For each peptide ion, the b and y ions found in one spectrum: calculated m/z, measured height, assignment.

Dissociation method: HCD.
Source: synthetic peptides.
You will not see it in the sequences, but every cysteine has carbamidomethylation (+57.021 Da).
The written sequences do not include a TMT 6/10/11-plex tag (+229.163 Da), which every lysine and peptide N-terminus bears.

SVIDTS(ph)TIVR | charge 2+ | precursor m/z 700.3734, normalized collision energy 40
175.1190	100 y1
274.1874	20 y2
317.2022	64 b1
387.2714	10 y3
416.2707	45 b2
488.3191	12 y4
529.3547	30 b3
644.3817	79 b4
745.4293	6 b5

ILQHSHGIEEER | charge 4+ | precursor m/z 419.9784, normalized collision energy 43
175.1190	52 y1
304.1616	49 y2
315.8538	3 b6+++
343.2543	100 b1
361.2315	9 b4++
404.7476	8 b5++
433.2041	22 y3
435.2092	3 y7++
456.3383	50 b2
473.2770	2 b6++
501.7878	7 b7++
562.2467	26 y4
584.3969	40 b3
675.3308	3 y5
721.4558	9 b4
732.3522	11 y6
808.4879	5 b5
869.4112	2 y7
956.4432	3 y8

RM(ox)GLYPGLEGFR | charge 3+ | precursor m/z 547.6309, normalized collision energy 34
175.1190	41 y1
193.6393	7 b1++
267.1570	5 b2++
295.6677	3 b3++
322.1874	2 y2
352.2097	9 b4++
379.2088	60 y3
386.2713	3 b1
388.2085	94 y7++
433.7414	27 b5++
469.7402	9 y8++
482.2678	4 b6++
508.2514	23 y4
510.7785	14 b7++
567.3206	12 b8++
621.3355	15 y5
631.8419	21 b9++
660.3526	22 b10++
678.3569	48 y6
703.4122	6 b4
733.8868	7 b11++
775.4097	100 y7
866.4756	5 b5
938.4730	8 y8
1051.5571	2 y9
1108.5786	7 y10

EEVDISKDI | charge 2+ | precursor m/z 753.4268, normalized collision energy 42
359.2128	35 b1
460.2685	21 y6++
488.2554	46 b2
587.3238	15 b3
604.3867	8 y3
630.3660	7 b7++
687.8795	14 b8++
691.4188	27 y4
702.3508	100 b4
804.5028	19 y5
815.4348	18 b5
902.4669	10 b6
919.5298	13 y6
1018.5982	6 y7
1147.6407	7 y8

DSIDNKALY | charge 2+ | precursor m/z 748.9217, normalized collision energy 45
182.0812	3 y1
345.1971	100 b1
432.2292	79 b2
545.3132	24 b3
566.3242	24 b6++
601.8427	11 b7++
658.3847	6 b8++
660.3402	87 b4
723.4603	6 y4
774.3831	25 b5
837.5032	9 y5
952.5301	4 y6
1152.6462	3 y8

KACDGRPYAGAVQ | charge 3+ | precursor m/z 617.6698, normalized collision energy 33
147.0764	92 y1
246.1448	21 y2
294.2177	5 b1++
329.7362	3 b2++
409.7516	2 b3++
467.2650	52 b4++
495.7758	2 b5++
573.8264	12 b6++
608.3038	3 y6
703.8844	2 b8++
705.3566	3 y7
739.4030	4 b9++
767.9136	16 b10++
803.4323	100 b11++
852.9664	73 b12++
918.4792	22 y9
933.5228	8 b4
1033.5061	2 y10
1264.5739	2 y12

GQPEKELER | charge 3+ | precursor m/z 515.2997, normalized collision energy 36
175.1190	100 y1
287.1917	7 b1
304.1616	5 y2
415.2502	27 b2
417.2456	14 y3
452.2767	13 y5++
499.8054	12 b5++
546.2882	4 y4
564.3267	55 b6++
565.3243	26 y7++
620.8687	28 b7++
629.3536	9 y8++
641.3456	9 b4
685.3900	58 b8++
1129.6415	3 y7

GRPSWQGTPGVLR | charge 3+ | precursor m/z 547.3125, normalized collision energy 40
175.1190	100 y1
222.1500	9 b2++
222.6501	2 y4++
270.6764	4 b3++
271.1765	33 y5++
287.1917	3 b1
288.2030	8 y2
314.1924	5 b4++
387.2714	3 y3
407.2321	4 b5++
443.2928	5 b2
444.2929	16 y4
471.2614	11 b6++
499.7721	12 b7++
540.3455	1 b3
541.3456	57 y5
550.2960	33 b8++
550.7960	19 y10++
598.8223	5 b9++
599.3224	4 y11++
627.3331	90 b10++
642.3933	7 y6
676.8672	21 b11++
677.3729	15 y12++
699.4148	49 y7
733.4093	8 b12++
827.4734	20 y8
998.5369	3 b7
1013.5527	8 y9
1099.5846	8 b8
1100.5847	8 y10
1197.6375	16 y11
1253.6588	10 b10

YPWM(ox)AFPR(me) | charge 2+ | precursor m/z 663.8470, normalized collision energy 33
189.1346	9 y1
286.1874	7 y2
393.2336	100 b1
433.2558	3 y3
467.7338	7 y7++
490.2863	2 b2
504.2929	5 y4
651.3283	3 y5
676.3656	7 b3
823.4010	3 b4
837.4076	2 y6
894.4381	9 b5
934.4604	33 y7
1041.5066	11 b6